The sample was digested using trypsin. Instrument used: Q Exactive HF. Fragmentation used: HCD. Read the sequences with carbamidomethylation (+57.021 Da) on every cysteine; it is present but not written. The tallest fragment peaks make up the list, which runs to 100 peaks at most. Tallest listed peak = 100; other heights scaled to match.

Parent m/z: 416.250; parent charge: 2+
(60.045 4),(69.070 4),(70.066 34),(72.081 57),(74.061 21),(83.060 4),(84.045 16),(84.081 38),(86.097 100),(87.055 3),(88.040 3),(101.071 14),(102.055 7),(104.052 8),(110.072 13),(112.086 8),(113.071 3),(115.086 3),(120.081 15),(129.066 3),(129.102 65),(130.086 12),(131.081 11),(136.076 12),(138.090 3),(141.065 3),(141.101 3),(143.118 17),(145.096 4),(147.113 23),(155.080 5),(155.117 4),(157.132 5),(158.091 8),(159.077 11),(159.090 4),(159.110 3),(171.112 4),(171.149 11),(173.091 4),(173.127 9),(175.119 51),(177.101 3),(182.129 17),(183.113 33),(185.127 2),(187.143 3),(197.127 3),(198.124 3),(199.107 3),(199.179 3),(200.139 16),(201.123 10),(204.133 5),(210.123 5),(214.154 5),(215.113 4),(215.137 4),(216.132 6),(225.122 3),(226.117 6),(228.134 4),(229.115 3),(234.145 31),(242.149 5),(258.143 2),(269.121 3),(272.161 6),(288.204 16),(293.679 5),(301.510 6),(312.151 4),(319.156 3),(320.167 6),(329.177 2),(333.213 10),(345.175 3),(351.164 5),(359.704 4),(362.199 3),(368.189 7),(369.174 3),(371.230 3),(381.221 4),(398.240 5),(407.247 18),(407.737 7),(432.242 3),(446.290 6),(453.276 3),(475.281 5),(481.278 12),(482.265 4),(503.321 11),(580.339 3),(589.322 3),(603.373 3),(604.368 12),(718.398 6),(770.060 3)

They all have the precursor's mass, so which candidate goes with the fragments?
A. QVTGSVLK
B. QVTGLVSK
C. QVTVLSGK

B
Matches among the b and y ions: 6 for A, 8 for B and 6 for C.

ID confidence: high
Peak assignments: immonium S (60.045), immonium V (72.081), immonium T (74.061), immonium Q-NH3 (84.045), immonium K-NH3 (84.081), immonium L/I (86.097), a1 (101.071), y1-H2O (129.102), y1-NH3 (130.086), y1 (147.113), a2 (200.139), b2-H2O (210.123), y4-NH3²⁺ (215.137), y2-H2O (216.132), b2 (228.134), y2 (234.145), VTG internal (258.143), TGL internal (272.161), y6-H2O²⁺ (293.679), b3-NH3 (312.151), b3 (329.177), y3 (333.213), b4-H2O (368.189), b4-NH3 (369.174), VTGL internal (371.230), parent-H2O²⁺ (407.247), parent-NH3²⁺ (407.737), y4 (446.290), b5-H2O (481.278), b5-NH3 (482.265), y5 (503.321), b6-H2O (580.339), y6 (604.368)